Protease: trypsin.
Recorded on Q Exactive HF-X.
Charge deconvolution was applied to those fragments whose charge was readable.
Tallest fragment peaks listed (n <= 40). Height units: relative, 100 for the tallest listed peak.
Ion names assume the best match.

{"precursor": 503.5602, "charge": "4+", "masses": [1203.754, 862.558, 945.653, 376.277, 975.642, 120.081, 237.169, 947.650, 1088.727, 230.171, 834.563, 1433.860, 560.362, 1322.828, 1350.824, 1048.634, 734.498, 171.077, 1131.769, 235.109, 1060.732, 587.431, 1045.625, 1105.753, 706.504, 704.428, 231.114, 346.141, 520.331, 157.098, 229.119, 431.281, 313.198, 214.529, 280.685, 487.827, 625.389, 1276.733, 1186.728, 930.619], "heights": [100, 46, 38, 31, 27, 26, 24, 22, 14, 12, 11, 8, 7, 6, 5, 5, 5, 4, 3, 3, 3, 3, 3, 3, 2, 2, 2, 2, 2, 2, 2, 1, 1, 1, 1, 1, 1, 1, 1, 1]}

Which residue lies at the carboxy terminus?
Lysine, symbol K.

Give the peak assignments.
376.28 y1 +K(tmt); 237.17 y2++ +P; 560.36 y3 +S; 280.69 y3++; 587.43 b1 +(tmt)-K(tmt); 734.50 b2 +F; 862.56 b3 +Q; 975.64 b4 +I; 1088.73 b5 +L; 1203.75 b6 +D; 1350.82 b7 +F; 1186.73 b6-NH3; 1433.86 b8-H2O; 706.50 a2; 834.56 a3; 947.65 a4; 1060.73 a5; 1322.83 a7; 229.12 int LD; 120.08 immonium F; 230.17 tag ion

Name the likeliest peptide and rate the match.
(tmt)-K(tmt)FQILDFTSPK(tmt) (near certain)

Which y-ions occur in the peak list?
y1, y2 and y3.